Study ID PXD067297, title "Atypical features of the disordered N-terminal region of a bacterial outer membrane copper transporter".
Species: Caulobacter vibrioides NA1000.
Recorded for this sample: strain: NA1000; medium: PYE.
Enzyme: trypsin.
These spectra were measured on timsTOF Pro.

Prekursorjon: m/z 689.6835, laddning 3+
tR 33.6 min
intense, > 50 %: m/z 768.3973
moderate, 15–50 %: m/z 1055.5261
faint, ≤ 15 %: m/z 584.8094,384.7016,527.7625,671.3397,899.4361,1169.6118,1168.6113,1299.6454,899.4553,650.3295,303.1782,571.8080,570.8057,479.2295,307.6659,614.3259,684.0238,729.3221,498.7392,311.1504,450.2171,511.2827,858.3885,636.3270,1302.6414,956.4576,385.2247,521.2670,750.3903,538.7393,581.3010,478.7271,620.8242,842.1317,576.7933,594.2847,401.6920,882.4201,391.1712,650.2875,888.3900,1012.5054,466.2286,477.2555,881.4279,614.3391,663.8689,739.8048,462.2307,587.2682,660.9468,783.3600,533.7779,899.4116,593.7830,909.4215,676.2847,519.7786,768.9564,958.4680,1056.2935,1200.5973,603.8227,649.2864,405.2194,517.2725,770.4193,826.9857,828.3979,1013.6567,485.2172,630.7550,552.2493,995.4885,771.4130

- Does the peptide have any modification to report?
  None.

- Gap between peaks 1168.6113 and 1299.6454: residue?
  The distance between the peaks is 131.0341, which fits the residue mass of methionine (M), 131.0405.

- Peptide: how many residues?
  The peptide has 20 residues.

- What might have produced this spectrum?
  {"VGFTNAHTAGVIMPGPVDQR": "99%"}

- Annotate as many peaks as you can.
  303.1782 y2 | 517.2725 y4 | 614.3259 y5 | 307.6659 y5++ | 671.3397 y6 | 768.3973 y7 | 384.7016 y7++ | 828.3979 b8 | 899.4361 b9 | 450.2171 b9++ | 956.4576 b10 | 478.7271 b10++ | 1055.5261 b11 | 1168.6113 b12 | 584.8094 b12++ | 1299.6454 b13 | 650.3295 b13++ | 750.3903 y7-H2O | 995.4885 y9-NH3 | 881.4279 b9-H2O | 466.2286 int. PGPVD | 594.2847 int. PGPVDQ | 1169.6118 b12 iso1

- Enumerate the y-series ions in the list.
  y2, y4, y5, y6 and y7.

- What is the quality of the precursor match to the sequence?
  Calculation gives m/z 689.6862, hence an error of -3.9 ppm.